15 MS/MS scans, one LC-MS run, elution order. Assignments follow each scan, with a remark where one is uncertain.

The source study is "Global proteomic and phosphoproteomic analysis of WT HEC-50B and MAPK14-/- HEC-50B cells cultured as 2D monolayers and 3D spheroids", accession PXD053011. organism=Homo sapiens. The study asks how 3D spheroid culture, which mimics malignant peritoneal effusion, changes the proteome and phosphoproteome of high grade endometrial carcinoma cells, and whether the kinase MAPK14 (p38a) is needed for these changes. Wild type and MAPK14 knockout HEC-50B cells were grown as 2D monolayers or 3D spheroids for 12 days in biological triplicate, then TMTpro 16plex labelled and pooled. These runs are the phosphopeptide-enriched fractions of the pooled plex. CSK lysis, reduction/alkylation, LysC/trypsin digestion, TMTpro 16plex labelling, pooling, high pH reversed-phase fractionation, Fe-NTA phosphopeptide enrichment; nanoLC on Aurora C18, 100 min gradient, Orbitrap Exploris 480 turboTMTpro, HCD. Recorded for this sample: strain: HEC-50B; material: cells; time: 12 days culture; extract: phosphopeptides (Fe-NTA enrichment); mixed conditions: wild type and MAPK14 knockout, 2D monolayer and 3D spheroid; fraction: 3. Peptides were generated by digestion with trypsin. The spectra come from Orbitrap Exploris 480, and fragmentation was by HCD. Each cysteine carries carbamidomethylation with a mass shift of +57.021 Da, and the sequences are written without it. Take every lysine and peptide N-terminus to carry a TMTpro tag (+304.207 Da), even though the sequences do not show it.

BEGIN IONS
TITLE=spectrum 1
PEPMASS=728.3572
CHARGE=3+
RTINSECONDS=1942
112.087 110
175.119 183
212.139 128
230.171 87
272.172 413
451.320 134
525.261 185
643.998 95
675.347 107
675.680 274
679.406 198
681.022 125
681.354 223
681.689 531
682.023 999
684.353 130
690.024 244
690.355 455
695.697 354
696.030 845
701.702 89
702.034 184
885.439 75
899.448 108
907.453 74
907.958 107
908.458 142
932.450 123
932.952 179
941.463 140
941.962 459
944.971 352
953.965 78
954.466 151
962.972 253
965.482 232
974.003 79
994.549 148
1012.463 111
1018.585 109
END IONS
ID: NQECGRPFPRPTS(+79.97)PR
Confidence: 0.55
Also possible: none of these [0.45]
Annotation: 112.087 = immonium R-NH3; 175.119 = y1; 272.172 = y2; 525.261 = b6++; 695.697 = parent-H3PO4+++; 696.030 = parent-H3PO4+++ isotope; 907.453 = b13-H3PO4++; 907.958 = b13-H3PO4++ isotope; 908.458 = b13-H3PO4++ 2nd isotope

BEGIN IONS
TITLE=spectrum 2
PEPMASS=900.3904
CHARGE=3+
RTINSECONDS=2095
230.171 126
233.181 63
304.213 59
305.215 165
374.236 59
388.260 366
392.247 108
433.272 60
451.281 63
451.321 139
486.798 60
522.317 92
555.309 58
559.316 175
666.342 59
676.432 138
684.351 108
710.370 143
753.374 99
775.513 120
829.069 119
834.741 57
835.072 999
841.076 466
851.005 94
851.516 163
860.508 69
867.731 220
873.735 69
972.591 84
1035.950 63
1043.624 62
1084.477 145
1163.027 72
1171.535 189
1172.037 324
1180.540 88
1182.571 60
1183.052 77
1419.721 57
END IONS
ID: SYES(+79.97)SEDCSEAAGS(+79.97)PARK
Confidence: 0.75
Also possible: SYESS(+79.97)EDCSEAAGS(+79.97)PARK [0.25]
Annotation for the leading candidate: 304.213 = y2++; 305.215 = intact tag; 388.260 = y4++; 392.247 = b1; 451.281 = y6-H3PO4++; 451.321 = y1; 486.798 = y7-H3PO4++; 522.317 = y8-H3PO4++; 555.309 = b2; 666.342 = b3-H2O; 684.351 = b3; 710.370 = y11-H3PO4++; 753.374 = b4-H3PO4; 775.513 = y4; 867.731 = parent-H3PO4+++; 972.591 = y7-H3PO4; 1043.624 = y8-H3PO4; 1084.477 = b7-H3PO4; 1419.721 = y11-H3PO4

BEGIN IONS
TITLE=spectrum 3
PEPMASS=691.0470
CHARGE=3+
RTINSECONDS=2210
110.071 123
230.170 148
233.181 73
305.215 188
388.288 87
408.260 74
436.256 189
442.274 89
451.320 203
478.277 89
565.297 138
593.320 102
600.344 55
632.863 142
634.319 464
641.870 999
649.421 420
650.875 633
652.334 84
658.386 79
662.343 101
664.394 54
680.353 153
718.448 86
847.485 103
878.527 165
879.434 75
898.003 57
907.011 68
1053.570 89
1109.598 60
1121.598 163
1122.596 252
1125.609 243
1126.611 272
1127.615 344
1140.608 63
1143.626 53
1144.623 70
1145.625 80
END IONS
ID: SS(+79.97)DSKPGVSSK
Confidence: 0.25
Also possible: S(+79.97)SDSKPGVSSK [0.20]; SSDS(+79.97)KPGVSSK [0.10]; none of these [0.45]
Annotation for the leading candidate: 305.215 = intact tag; 451.320 = y1; 658.386 = parent-H3PO4+++; 878.527 = y6

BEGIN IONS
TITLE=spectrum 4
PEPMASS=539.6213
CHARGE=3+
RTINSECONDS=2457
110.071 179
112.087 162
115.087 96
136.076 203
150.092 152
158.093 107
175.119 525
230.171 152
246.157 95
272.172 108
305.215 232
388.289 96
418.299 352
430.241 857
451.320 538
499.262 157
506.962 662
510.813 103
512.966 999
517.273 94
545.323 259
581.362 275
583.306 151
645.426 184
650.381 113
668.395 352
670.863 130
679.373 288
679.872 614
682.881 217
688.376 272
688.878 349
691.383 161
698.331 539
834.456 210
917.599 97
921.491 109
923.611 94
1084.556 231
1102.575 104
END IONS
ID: IYSPVRS(+79.97)PSAR
Confidence: 0.99
Formula: C62[13C]7H115N18[15N]2O22P
Matched intensity: 42%
Cleavages seen: 7 of 10
Annotation: 112.087 = immonium R-NH3; 136.076 = immonium Y; 158.093 = y1-NH3; 175.119 = y1; 246.157 = y2; 305.215 = intact tag; 418.299 = b1; 430.241 = y4; 499.262 = y5-H3PO4; 506.962 = parent-H3PO4+++; 510.813 = b6++; 545.323 = b7-H3PO4++; 581.362 = b2; 650.381 = b3-H2O; 668.395 = b3

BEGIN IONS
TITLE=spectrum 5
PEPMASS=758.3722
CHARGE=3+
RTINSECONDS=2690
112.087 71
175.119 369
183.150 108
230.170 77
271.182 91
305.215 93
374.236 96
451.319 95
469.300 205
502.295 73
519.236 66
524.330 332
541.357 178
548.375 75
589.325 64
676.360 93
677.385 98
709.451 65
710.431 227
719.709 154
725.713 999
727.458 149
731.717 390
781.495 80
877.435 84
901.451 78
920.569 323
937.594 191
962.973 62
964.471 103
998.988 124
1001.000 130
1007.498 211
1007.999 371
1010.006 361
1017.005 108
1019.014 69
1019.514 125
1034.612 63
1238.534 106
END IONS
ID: S(+79.97)QSSSNCSNPISVPLRR
Confidence: 0.85
Also possible: SQS(+79.97)SSNCSNPISVPLRR [0.05]
Formula: C83[13C]7H155N28[15N]2O34PS
Matched intensity: 57%
Cleavages seen: 5 of 16
Annotation for the leading candidate: 112.087 = immonium R-NH3; 175.119 = y1; 271.182 = y4++; 305.215 = intact tag; 469.300 = y8++; 502.295 = b2-H3PO4; 524.330 = y4-NH3; 541.357 = y4; 589.325 = b3-H3PO4; 676.360 = b4-H3PO4; 709.451 = y6-H2O; 710.431 = y6-NH3; 725.713 = parent-H3PO4+++; 727.458 = y6; 877.435 = b6-H3PO4; 901.451 = y16++; 920.569 = y8-NH3; 937.594 = y8; 1034.612 = y9-NH3; 1238.534 = b9-H3PO4

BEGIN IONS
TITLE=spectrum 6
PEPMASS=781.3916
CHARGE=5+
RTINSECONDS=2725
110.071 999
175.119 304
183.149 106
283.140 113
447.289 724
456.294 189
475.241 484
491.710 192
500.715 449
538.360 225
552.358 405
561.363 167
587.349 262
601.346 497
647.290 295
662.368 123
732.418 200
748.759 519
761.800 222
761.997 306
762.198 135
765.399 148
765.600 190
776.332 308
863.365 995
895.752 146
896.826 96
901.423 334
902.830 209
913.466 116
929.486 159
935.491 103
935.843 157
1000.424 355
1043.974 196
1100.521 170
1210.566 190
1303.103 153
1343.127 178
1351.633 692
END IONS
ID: SKS(+79.97)PIPGQGYLGTERPSSVSSVHSEGDYHR
Confidence: 0.70
Also possible: S(+79.97)KSPIPGQGYLGTERPSSVSSVHSEGDYHR [0.20]
Annotation for the leading candidate: 110.071 = immonium H; 175.119 = y1; 283.140 = PGQ internal; 447.289 = b3-H3PO4++; 475.241 = y3; 491.710 = y8-H2O++; 500.715 = y8++; 552.358 = b5-H3PO4++; 601.346 = b5++; 647.290 = y5; 761.800 = parent-H3PO4^5; 761.997 = parent-H3PO4^5 isotope; 762.198 = parent-H3PO4^5 2nd isotope; 776.332 = y6; 863.365 = y7; 901.423 = y25+++; 935.491 = b21+++; 1000.424 = y8; 1043.974 = y19++; 1100.521 = y20++; 1210.566 = y22++; 1303.103 = y24++; 1343.127 = y25-NH3++; 1351.633 = y25++

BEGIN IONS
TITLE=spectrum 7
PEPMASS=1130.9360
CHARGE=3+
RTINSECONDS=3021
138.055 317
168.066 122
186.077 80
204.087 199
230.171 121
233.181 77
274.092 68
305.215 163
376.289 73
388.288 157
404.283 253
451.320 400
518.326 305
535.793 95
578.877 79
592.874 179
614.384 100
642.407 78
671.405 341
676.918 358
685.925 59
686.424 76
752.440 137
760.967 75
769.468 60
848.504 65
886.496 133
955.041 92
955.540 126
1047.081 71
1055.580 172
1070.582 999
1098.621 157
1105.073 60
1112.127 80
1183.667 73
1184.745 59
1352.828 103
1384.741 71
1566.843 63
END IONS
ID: VNPHKVS(+79.97)PASSVDSNIPSSQGYK
Confidence: 0.98
Formula: C127[13C]21H240N33[15N]6O48P
Matched intensity: 71%
Cleavages seen: 12 of 22
Annotation: 305.215 = intact tag; 376.289 = a1; 404.283 = b1; 451.320 = y1; 518.326 = b2; 535.793 = y7++; 592.874 = b5++; 614.384 = y2; 642.407 = b6++; 671.405 = y3; 676.918 = b7-H3PO4++; 752.440 = b4; 760.967 = b9-H3PO4++; 886.496 = y5; 955.041 = b13-H3PO4++; 955.540 = b13-H3PO4++ isotope; 1055.580 = b15-H3PO4++; 1070.582 = y7; 1112.127 = b16-H3PO4++; 1183.667 = y8; 1184.745 = b5; 1352.828 = b7-H3PO4; 1384.741 = y10

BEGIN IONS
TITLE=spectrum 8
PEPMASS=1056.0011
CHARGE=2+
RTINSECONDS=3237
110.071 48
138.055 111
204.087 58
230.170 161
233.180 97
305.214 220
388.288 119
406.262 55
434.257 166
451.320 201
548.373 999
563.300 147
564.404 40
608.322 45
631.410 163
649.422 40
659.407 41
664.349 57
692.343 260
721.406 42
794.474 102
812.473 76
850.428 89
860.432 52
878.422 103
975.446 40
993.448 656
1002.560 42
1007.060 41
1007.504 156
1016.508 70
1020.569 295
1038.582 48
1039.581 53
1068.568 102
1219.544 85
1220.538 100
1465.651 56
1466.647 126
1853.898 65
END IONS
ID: EEEWDPEYT(+79.97)PK
Confidence: 0.99
Formula: C80[13C]14H138N15[15N]4O33P
Matched intensity: 70%
Cleavages seen: 8 of 10
Annotation: 305.214 = intact tag; 406.262 = a1; 434.257 = b1; 451.320 = y1; 548.373 = y2; 563.300 = b2; 631.410 = y3-H3PO4; 664.349 = a3; 692.343 = b3; 794.474 = y4-H3PO4; 850.428 = a4; 878.422 = b4; 975.446 = b5-H2O; 993.448 = b5; 1020.569 = y6-H3PO4; 1219.544 = b7; 1220.538 = b7 isotope; 1465.651 = b9-H3PO4

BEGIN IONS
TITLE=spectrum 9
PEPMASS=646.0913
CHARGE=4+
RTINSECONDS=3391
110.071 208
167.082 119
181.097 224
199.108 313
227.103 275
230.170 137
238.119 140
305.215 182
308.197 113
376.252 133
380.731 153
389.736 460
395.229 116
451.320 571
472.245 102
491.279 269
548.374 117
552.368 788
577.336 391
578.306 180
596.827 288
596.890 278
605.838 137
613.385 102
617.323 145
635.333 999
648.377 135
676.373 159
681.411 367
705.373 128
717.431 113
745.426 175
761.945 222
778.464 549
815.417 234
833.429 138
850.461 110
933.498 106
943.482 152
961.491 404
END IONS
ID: ADSGPTQPPLSLS(+79.97)PAPETK
Confidence: 0.75
Also possible: ADSGPTQPPLS(+79.97)LSPAPETK [0.20]
Annotation for the leading candidate: 181.097 = PT-H2O internal; 199.108 = PT internal; 227.103 = PE internal; 305.215 = intact tag; 308.197 = PPL internal; 376.252 = b1; 380.731 = y4-H2O++; 389.736 = y4++; 395.229 = PPLS internal; 451.320 = y1; 491.279 = b2; 552.368 = y2; 578.306 = b3; 617.323 = b4-H2O; 635.333 = b4; 681.411 = y3; 705.373 = y10-NH3++; 761.945 = y12-H3PO4++; 778.464 = y4; 815.417 = b6-H2O; 833.429 = b6; 933.498 = a7; 943.482 = b7-H2O; 961.491 = b7

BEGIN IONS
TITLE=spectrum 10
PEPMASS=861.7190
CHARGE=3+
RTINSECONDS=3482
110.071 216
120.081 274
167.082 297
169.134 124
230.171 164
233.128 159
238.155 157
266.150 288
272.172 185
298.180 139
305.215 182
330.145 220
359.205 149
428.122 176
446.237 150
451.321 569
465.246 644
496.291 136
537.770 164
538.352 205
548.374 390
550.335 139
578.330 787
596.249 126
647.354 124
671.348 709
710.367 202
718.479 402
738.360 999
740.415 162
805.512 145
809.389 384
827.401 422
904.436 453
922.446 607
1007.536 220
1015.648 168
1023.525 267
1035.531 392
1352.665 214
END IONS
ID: CICPSLPYS(+79.97)PVSS(+79.97)PQSSPR
Confidence: 0.80
Also possible: CICPSLPYS(+79.97)PVS(+79.97)SPQSSPR [0.10]; CICPSLPY(+79.97)SPVSS(+79.97)PQSSPR [0.05]
Annotation for the leading candidate: 272.172 = y2; 305.215 = intact tag; 359.205 = y3; 428.122 = PYS(+79.97) internal; 446.237 = y4; 465.246 = b1; 550.335 = a2; 578.330 = b2; 671.348 = y6; 710.367 = a3; 738.360 = b3; 827.401 = y8-H3PO4; 904.436 = b5-H2O; 922.446 = b5; 1007.536 = a6; 1023.525 = y10-H3PO4; 1035.531 = b6

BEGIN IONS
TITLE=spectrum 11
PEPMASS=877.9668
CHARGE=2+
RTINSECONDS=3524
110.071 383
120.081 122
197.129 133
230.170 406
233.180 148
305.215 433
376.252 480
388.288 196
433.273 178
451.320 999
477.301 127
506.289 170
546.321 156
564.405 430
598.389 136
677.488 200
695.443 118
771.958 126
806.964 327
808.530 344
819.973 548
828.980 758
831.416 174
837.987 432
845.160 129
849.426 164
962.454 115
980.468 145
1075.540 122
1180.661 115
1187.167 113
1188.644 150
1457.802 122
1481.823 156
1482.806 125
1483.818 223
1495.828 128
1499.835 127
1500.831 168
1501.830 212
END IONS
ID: ATS(+79.97)TSDMLLK
Confidence: 0.55
Also possible: ATSTS(+79.97)DMLLK [0.30]; ATST(+79.97)SDMLLK [0.15]
Annotation for the leading candidate: 305.215 = intact tag; 376.252 = b1; 451.320 = y1; 477.301 = b2; 546.321 = b3-H3PO4; 564.405 = y2; 677.488 = y3; 808.530 = y4; 828.980 = parent-H3PO4++; 849.426 = b6-H3PO4; 980.468 = b7-H3PO4; 1180.661 = y8-H3PO4

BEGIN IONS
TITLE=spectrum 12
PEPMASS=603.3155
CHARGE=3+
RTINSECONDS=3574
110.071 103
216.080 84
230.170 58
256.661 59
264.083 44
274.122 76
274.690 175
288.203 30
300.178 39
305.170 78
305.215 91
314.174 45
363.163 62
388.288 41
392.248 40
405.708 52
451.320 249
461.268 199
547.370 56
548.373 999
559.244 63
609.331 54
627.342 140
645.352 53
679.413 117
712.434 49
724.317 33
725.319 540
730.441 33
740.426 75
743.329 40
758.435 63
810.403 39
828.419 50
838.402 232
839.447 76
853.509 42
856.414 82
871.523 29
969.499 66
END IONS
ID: SS(+79.97)PSIICMPK
Confidence: 0.98
Formula: C63[13C]14H133N14[15N]4O24PS2
Matched intensity: 73%
Cleavages seen: 8 of 9
Annotation: 274.122 = IC internal; 274.690 = y2++; 305.215 = intact tag; 392.248 = b1; 451.320 = y1; 461.268 = b2-H3PO4; 548.373 = y2; 559.244 = b2; 645.352 = b4-H3PO4; 679.413 = y3; 725.319 = b4-H2O; 743.329 = b4; 758.435 = b5-H3PO4; 828.419 = a5; 838.402 = b5-H2O; 839.447 = y4; 856.414 = b5; 871.523 = b6-H3PO4; 969.499 = b6

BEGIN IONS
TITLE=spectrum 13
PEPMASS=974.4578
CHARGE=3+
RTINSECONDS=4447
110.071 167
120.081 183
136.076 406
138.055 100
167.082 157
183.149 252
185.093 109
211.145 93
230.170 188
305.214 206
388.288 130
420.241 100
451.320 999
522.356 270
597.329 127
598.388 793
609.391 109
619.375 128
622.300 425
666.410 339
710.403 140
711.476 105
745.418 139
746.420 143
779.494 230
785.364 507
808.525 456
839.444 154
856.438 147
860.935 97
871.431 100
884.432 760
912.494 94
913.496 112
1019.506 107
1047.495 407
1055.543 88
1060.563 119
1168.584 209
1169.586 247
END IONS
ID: DSDYVYPS(+79.97)LESDEDNPIFK
Confidence: 0.55
Also possible: DSDYVYPSLES(+79.97)DEDNPIFK [0.40]
Annotation for the leading candidate: 120.081 = immonium F; 136.076 = immonium Y; 183.149 = PI-CO internal; 211.145 = PI internal; 305.214 = intact tag; 420.241 = b1; 451.320 = y1; 598.388 = y2; 622.300 = b3; 711.476 = y3; 785.364 = b4; 808.525 = y4; 856.438 = a5; 884.432 = b5; 1019.506 = a6; 1047.495 = b6

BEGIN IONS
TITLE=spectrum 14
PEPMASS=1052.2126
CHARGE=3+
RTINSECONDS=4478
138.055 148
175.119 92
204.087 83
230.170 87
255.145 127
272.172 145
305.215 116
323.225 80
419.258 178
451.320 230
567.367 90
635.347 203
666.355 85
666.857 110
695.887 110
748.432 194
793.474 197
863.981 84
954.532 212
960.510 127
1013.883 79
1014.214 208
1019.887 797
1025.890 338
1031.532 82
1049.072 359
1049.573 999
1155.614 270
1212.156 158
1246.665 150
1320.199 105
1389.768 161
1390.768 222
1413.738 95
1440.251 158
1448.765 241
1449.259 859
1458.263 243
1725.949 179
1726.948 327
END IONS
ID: NFS(+79.97)LPDSGARPPAAPPLQNWSPVVPR
Confidence: 0.90
Formula: C134[13C]7H218N37[15N]2O41P
Matched intensity: 31%
Cleavages seen: 7 of 25
Annotation: 175.119 = y1; 255.145 = y2-NH3; 272.172 = y2; 305.215 = intact tag; 419.258 = b1; 567.367 = y5; 635.347 = b3-H3PO4; 666.355 = b10-H3PO4++; 666.857 = b10-H3PO4++ isotope; 748.432 = b4-H3PO4; 960.510 = b6-H3PO4; 1049.072 = y20++; 1389.768 = y12; 1390.768 = y12 isotope; 1725.949 = y16; 1726.948 = y16 isotope

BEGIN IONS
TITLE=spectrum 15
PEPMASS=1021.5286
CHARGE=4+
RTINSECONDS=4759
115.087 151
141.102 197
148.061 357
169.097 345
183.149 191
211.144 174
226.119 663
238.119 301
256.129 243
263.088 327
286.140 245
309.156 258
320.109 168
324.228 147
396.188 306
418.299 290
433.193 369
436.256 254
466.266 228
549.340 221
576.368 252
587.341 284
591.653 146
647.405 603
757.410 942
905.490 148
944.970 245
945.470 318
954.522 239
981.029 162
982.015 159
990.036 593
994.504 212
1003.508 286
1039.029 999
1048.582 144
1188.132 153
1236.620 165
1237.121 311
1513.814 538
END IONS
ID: LSAAPCIRPSSS(+79.97)PPTVAPASASLPQPILSNQGILGDE
Confidence: 0.60
Also possible: LSAAPCIRPSS(+79.97)SPPTVAPASASLPQPILSNQGILGDE [0.15]; LSAAPCIRPS(+79.97)SSPPTVAPASASLPQPILSNQGILGDE [0.15]
Annotation for the leading candidate: 141.102 = AP-CO internal; 148.061 = y1; 169.097 = AP internal; 183.149 = LP-CO internal; 211.144 = LP internal; 226.119 = PQ internal; 238.119 = PAS-H2O internal; 256.129 = PAS internal; 263.088 = y2; 286.140 = LGD internal; 320.109 = y3; 324.228 = PIL internal; 418.299 = b1; 433.193 = y4; 436.256 = LPQP internal; 466.266 = PPTVA internal; 549.340 = PQPIL internal; 576.368 = b3; 587.341 = b8++; 647.405 = b4; 757.410 = b12-H3PO4++; 944.970 = b15-H2O++; 945.470 = b15-NH3++; 954.522 = b16-H3PO4++; 990.036 = b17-H3PO4++; 994.504 = b16-H2O++; 1003.508 = b16++; 1039.029 = b17++; 1236.620 = b22-H2O++; 1237.121 = b22-NH3++; 1513.814 = b12-H3PO4